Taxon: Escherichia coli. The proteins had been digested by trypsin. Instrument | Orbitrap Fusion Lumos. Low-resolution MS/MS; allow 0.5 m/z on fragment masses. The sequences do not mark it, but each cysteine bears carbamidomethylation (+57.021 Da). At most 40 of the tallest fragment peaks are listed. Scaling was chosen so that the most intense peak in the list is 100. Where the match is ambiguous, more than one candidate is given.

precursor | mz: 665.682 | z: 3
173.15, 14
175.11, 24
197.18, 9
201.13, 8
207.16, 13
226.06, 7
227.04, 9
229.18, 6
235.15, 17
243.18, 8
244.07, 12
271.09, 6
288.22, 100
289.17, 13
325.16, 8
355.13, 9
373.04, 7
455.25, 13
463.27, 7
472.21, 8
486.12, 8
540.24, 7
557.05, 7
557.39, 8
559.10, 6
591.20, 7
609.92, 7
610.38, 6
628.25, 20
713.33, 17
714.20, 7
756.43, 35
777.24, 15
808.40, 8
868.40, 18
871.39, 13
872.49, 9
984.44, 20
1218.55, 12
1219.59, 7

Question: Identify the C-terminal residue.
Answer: R, that is, arginine.

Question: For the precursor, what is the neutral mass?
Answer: Taking the proton mass 1.00728 off the m/z and then multiplying by 3 gives 1994.024 Da.

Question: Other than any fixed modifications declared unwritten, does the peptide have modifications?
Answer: The answer is no.

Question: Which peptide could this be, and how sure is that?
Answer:
- KLEDQYPHLDKAPGDIR (99%)

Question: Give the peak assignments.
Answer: 175.11: y1, 244.07: b4^2, 271.09: y2-NH3, 288.22: y2, 486.12: b4, 540.24: y5-NH3, 557.39: y5, 609.92: y11^2, 628.25: y6, 756.43: y7, 777.24: b6, 868.40: y15-H2O^2, 871.39: y8, 872.49: y8 13C, 984.44: y9, 1218.55: y11, 1219.59: y11 13C

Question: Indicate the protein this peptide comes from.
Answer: Ribose import ATP-binding protein RbsA 1 (rbsA1, Q8XAW7), residues 241 to 257.

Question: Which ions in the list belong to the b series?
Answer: b4 and b6.